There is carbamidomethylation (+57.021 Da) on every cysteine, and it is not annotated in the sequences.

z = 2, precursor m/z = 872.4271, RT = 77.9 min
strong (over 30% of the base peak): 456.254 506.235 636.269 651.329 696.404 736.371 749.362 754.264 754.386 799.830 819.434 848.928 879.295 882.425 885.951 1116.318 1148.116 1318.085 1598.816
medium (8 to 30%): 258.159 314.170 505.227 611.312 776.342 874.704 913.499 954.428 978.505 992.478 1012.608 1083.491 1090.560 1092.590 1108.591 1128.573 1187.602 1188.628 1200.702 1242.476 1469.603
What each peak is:
ion	m/z
y6	636.269
y12 2+	651.329
y7	749.362
b8	882.425
b3	314.170
y10	1090.560
b10	1108.591
y11	1187.602
y5	505.227
Shortlist:
- EALENPVELLMN[Deamidated]GDAK: medium

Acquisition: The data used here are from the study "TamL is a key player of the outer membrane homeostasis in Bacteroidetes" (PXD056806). The biological source of the sample is Flavobacterium johnsoniae. Sample conditions: medium: CYE medium. Digest: trypsin. What were the spectra measured on? timsTOF Pro.